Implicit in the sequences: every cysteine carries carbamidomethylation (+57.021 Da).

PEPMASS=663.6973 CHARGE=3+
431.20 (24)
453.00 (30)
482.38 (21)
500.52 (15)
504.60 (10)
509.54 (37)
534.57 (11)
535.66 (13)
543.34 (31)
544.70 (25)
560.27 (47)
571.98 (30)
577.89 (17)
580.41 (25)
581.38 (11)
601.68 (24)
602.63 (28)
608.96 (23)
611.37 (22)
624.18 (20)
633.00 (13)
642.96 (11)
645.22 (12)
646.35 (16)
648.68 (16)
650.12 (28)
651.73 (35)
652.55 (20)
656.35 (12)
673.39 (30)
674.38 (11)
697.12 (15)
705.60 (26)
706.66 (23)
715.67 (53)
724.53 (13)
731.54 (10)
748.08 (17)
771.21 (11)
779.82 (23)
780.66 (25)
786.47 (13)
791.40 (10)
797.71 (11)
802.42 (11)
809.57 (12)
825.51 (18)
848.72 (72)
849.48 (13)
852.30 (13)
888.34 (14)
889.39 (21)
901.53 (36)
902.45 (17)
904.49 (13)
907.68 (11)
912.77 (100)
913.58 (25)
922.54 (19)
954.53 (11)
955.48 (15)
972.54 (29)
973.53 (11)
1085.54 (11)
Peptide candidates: {"ASKPPVPNILADLLEHQF": "99%"}
Elemental formula: C92H145N23O26; Intensity explained: 52%; Bonds covered: 12 of 17; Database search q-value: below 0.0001; Stretches of unproven order: A1-K3, P4-V6, P7-N8
Identified fragments:
431.20 (24) = y3+
453.00 (30) = b9++
482.38 (21) = ?
500.52 (15) = ?
504.60 (10) = ?
509.54 (37) = b10++
534.57 (11) = ?
535.66 (13) = ?
543.34 (31) = y9++
544.70 (25) = ?
560.27 (47) = y4+
571.98 (30) = ?
577.89 (17) = ?
580.41 (25) = b6+
581.38 (11) = b6+ M+1
601.68 (24) = ?
602.63 (28) = b12++
608.96 (23) = ?
611.37 (22) = ?
624.18 (20) = ?
633.00 (13) = ?
642.96 (11) = ?
645.22 (12) = ?
646.35 (16) = ?
648.68 (16) = ?
650.12 (28) = ?
651.73 (35) = ?
652.55 (20) = ?
656.35 (12) = y5-NH3+
673.39 (30) = y5+
674.38 (11) = y5+ M+1
697.12 (15) = ?
705.60 (26) = y12++
706.66 (23) = ?
715.67 (53) = b14++
724.53 (13) = ?
731.54 (10) = ?
748.08 (17) = ?
771.21 (11) = ?
779.82 (23) = ?
780.66 (25) = ?
786.47 (13) = y6+
791.40 (10) = b8+
797.71 (11) = ?
802.42 (11) = ?
809.57 (12) = ?
825.51 (18) = ?
848.72 (72) = b16++
849.48 (13) = ?
852.30 (13) = y15++
888.34 (14) = ?
889.39 (21) = ?
901.53 (36) = y7+
902.45 (17) = y7+ M+1
904.49 (13) = b9+
907.68 (11) = ?
912.77 (100) = b17++
913.58 (25) = ?
922.54 (19) = ?
954.53 (11) = y8-H2O+
955.48 (15) = y8-NH3+
972.54 (29) = y8+
973.53 (11) = y8+ M+1
1085.54 (11) = y9+

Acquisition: Organism of origin: Magallana gigas. Sample conditions: material: gill mitochondria; extract: phosphoprotein-enriched mitochondrial proteins. Enzyme: trypsin. Fragment masses are of low resolution, good to about 0.5 m/z.